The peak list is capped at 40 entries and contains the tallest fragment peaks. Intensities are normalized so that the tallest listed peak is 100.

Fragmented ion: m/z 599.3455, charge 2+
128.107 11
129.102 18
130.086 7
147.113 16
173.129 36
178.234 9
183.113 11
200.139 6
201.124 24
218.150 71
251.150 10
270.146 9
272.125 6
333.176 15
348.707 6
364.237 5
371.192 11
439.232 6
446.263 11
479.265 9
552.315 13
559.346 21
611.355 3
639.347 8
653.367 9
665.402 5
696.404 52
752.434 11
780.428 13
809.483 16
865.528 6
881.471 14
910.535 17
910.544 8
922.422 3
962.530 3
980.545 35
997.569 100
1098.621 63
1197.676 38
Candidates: {"VTSTIHLIDAK": "99%"}
Mods: none; Formula: C53H92N14O17; Calculated mass: 1196.6765 Da; Error: -0.0 ppm; Explained intensity: 83%; Backbone bonds with an ion: 10 of 10; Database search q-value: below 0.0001; Source protein: 60S ribosomal export protein NMD3 (LOC113500737, A0A7E5W9V3); Species: Trichoplusia ni
Interpreted peaks: y1-H2O = 129.102 | y1-NH3 = 130.086 | y1 = 147.113 | a2 = 173.129 | b2-H2O = 183.113 | y2-H2O = 200.139 | b2 = 201.124 | y2 = 218.150 | int(IH) = 251.150 | b3-H2O = 270.146 | y3 = 333.176 | y6(2+) = 348.707 | int(IHL) = 364.237 | b4-H2O = 371.192 | int(STIH) = 439.232 | y4 = 446.263 | int(HLID) = 479.265 | y5 = 559.346 | a6 = 611.355 | b6 = 639.347 | y6 = 696.404 | b7 = 752.434 | y7 = 809.483 | b8 = 865.528 | y8 = 910.535 | b9-H2O = 962.530 | b9 = 980.545 | y9 = 997.569 | y10 = 1098.621

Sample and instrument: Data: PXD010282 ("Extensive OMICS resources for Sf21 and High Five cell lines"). Species listed for the study: Spodoptera frugiperda and Trichoplusia ni. Conditions of this sample: strain: High Five; material: cells; extract: tryptic peptides, high pH reversed-phase prefractionated; method: MaxQuant Andromeda peak list, HCD FTMS. The protein sample was treated with trypsin for digestion. Where isotope peaks gave a fragment's charge, it was converted to its singly charged m/z.